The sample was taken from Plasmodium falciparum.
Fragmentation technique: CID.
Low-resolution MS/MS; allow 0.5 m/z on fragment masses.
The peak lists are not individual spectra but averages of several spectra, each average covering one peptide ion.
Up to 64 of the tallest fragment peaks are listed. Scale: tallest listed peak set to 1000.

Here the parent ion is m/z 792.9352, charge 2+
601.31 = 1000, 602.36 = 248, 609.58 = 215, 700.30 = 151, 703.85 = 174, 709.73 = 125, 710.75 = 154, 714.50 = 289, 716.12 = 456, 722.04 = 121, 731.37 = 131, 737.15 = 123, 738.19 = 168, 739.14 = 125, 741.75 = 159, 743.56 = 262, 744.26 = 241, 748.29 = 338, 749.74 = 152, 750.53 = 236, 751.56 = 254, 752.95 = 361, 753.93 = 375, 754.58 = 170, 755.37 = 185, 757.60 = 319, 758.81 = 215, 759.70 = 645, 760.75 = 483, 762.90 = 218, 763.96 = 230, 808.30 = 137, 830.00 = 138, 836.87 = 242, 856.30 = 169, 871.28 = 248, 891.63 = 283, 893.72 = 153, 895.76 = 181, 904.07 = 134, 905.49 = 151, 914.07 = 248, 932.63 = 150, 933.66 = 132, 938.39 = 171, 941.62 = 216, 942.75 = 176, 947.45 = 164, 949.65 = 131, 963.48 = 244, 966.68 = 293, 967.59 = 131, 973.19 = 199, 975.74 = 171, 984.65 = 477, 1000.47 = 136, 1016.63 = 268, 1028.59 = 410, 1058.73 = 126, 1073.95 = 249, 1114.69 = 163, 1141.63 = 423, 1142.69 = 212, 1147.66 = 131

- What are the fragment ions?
  601.31 [y4], 602.36 [y4 iso1], 714.50 [y5], 722.04 [y12++], 757.60 [y13++], 941.62 [y7], 984.65 [b10], 1028.59 [y8], 1141.63 [y9], 1142.69 [y9 iso1], 1147.66 [b11]

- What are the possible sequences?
  AASTILSNILYQYK
Est. probability: 99%